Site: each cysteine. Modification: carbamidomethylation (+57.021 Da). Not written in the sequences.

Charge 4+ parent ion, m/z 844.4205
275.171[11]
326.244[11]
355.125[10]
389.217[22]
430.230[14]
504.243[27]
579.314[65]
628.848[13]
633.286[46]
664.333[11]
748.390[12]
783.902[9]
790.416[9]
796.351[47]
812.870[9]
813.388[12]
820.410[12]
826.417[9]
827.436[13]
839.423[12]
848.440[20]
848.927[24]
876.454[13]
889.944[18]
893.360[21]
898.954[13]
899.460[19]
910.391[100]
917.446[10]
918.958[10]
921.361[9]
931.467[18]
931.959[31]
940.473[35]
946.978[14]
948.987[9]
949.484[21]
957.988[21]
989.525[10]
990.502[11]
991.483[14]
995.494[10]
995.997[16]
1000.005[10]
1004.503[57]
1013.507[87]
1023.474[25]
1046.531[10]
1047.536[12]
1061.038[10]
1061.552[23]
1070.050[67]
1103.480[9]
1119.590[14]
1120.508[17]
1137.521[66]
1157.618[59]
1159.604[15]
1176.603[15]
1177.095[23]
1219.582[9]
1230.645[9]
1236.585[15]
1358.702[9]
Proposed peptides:
* EENPVLHQVLAQHAETTQLVNINYEDNAGK (firm)
PTMs: none; Elemental formula: C145H228N42O51; Monoisotopic mass: 3373.6539 Da; Precursor mass error: -0.3 ppm; Cleavages seen: 19 of 29; Species: Gibberella zeae; Neutral mass: 3373.653 Da; Order not fixed by the main ion series: E1-V9, A28-K30
Fragment annotation:
* 275.171 = y3
* 355.125 = b3-18
* 389.217 = y4
* 504.243 = y5
* 633.286 = y6
* 664.333 = b6-18
* 748.390 = b13^2
* 783.902 = b14^2
* 796.351 = y7
* 839.423 = b15-18^2
* 848.440 = b15^2
* 889.944 = b16-18^2
* 893.360 = y8-17
* 898.954 = b16^2
* 899.460 = b16^2 M+1
* 910.391 = y8
* 931.467 = y17-18^2
* 931.959 = y17-17^2
* 940.473 = y17^2
* 949.484 = b17^2
* 1004.503 = b18-18^2
* 1013.507 = b18^2
* 1023.474 = y9
* 1046.531 = b9
* 1047.536 = b9 M+1
* 1061.038 = b19-18^2
* 1061.552 = b19-17^2
* 1070.050 = b19^2
* 1119.590 = b20^2
* 1120.508 = y10-17
* 1137.521 = y10
* 1159.604 = b10
* 1176.603 = b21^2
* 1177.095 = b21^2 M+1
* 1219.582 = y11-17
* 1230.645 = b11
* 1236.585 = y11
* 1358.702 = b12

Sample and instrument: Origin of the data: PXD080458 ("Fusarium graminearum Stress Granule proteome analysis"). Sampled organism(s): Fusarium graminearum. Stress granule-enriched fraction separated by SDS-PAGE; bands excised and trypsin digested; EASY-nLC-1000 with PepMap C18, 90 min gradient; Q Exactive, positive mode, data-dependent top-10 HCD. Digestion enzyme: trypsin. Instrument: Q Exactive.